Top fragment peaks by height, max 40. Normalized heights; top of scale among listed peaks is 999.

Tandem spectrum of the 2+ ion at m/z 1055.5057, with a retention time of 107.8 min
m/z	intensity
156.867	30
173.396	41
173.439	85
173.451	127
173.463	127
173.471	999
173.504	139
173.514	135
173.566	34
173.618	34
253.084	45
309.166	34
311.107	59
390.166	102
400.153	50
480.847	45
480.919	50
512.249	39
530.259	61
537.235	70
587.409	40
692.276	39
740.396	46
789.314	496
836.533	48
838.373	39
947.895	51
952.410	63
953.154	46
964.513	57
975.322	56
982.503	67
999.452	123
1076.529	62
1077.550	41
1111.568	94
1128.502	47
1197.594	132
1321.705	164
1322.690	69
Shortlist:
- TNGKEPELLEPIPYEFM(+31.99)A, probability 0.40
Observed mass: 2108.997 Da
What each peak is:
156.867	30	unassigned
173.396	41	unassigned
173.439	85	unassigned
173.451	127	unassigned
173.463	127	unassigned
173.471	999	unassigned
173.504	139	unassigned
173.514	135	unassigned
173.566	34	unassigned
173.618	34	unassigned
253.084	45	y2
309.166	34	unassigned
311.107	59	unassigned
390.166	102	int(PYE)
400.153	50	y3
480.847	45	unassigned
480.919	50	unassigned
512.249	39	b5-H2O
530.259	61	b5
537.235	70	int(PYEF)
587.409	40	unassigned
692.276	39	unassigned
740.396	46	unassigned
789.314	496	y6
836.533	48	unassigned
838.373	39	unassigned
947.895	51	unassigned
952.410	63	unassigned
953.154	46	unassigned
964.513	57	b9-H2O
975.322	56	unassigned
982.503	67	unassigned
999.452	123	y8
1076.529	62	unassigned
1077.550	41	unassigned
1111.568	94	b10
1128.502	47	y9
1197.594	132	unassigned
1321.705	164	b12
1322.690	69	unassigned

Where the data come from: Taxonomy: Sus scrofa. Vocal fold dECM made by NaCl lysis, nuclease and isopropanol washes, then cryomilling. Lysates run as a single stacking gel band, reduced with DTT, alkylated with iodoacetic acid, trypsin digested. Nano-LC C18 3 h gradient, Orbitrap Fusion, HCD top speed. Recorded for this sample: material: small intestinal submucosa; treatment: decellularized (commercial). Digestion protease: trypsin. MS instrument: Orbitrap Fusion.